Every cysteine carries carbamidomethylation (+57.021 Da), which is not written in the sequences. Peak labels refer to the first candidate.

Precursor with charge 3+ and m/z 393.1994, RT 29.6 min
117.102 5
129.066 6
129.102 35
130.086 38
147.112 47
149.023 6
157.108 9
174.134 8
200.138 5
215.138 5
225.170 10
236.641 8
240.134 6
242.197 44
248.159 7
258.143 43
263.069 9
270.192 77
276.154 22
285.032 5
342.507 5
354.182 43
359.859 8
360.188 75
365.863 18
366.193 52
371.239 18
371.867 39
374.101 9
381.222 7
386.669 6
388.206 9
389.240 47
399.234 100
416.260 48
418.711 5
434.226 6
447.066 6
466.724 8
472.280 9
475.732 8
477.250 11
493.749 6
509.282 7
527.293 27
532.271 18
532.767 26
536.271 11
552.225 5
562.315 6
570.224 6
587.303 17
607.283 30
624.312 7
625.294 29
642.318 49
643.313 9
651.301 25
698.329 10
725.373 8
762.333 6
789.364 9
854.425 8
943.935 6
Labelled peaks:
129.10 → y1-H2O
130.09 → y1-NH3
147.11 → y1
242.20 → a2
258.14 → y2-H2O
263.07 → internal DM[Oxidation]
270.19 → b2
276.15 → y2
371.24 → a3
371.87 → p-CH4SO^3
381.22 → b3-H2O
386.67 → b6-NH3^2
389.24 → y3
399.23 → b3
509.28 → b4-H2O
527.29 → b4
536.27 → y4
587.30 → y5-CH4SO
624.31 → b5-H2O
625.29 → b5-NH3
642.32 → b5
651.30 → y5
762.33 → y6-NH3
Best candidate: RIEQDM[Oxidation]LEK, 99%
Modified residues: oxidation on M6
Chemical formula: C48H84N14O18S
Monoisotopic mass: 1176.5809 Da
Intensity explained: 56%
Backbone bonds with an ion: 7 of 8
Protein match: Nexilin (NEXN, Q0ZGT2)
Residues: 128-136
Observed mass: 1176.576 Da
Residues the ladder does not order: R1-I2

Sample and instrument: The origin of the sample is Homo sapiens. Proteolysis was carried out with trypsin. Fragmentation type: HCD.